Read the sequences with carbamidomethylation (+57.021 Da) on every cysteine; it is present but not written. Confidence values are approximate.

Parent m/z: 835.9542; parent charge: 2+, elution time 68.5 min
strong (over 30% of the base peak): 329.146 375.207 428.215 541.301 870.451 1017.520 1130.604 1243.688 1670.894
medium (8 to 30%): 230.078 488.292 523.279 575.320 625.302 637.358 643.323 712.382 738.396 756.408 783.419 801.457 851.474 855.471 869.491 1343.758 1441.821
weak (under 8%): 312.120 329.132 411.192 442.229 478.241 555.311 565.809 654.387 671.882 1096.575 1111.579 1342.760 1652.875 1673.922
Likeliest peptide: NDVVILFSAHSLPMK
Conf.: 0.99
Modifications: none; Share of listed intensity explained: 81%; Bonds covered: 11 of 14; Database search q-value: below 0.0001; Order not fixed by the main ion series: N1-D2, P13-K15
Peak assignments: [(230.078, "b2"), (312.120, "b3-NH3"), (329.146, "b3"), (375.207, "y3"), (411.192, "b4-NH3"), (428.215, "b4"), (488.292, "y4"), (541.301, "b5"), (565.809, "y10(2+)"), (575.320, "y5"), (637.358, "b6-NH3"), (654.387, "b6"), (671.882, "y12(2+)"), (712.382, "y6"), (783.419, "y7"), (801.457, "b7"), (870.451, "y8"), (1017.520, "y9"), (1096.575, "b10"), (1130.604, "y10"), (1243.688, "y11"), (1342.760, "y12"), (1441.821, "y13"), (1670.894, "precursor")]

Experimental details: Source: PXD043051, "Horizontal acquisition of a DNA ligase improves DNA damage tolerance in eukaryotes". In terms of species, the sample is from Adineta vaga. Conditions of this sample: material: whole animal soluble protein extract. Peptides were produced with trypsin as the protease. The measurements were made on timsTOF Pro.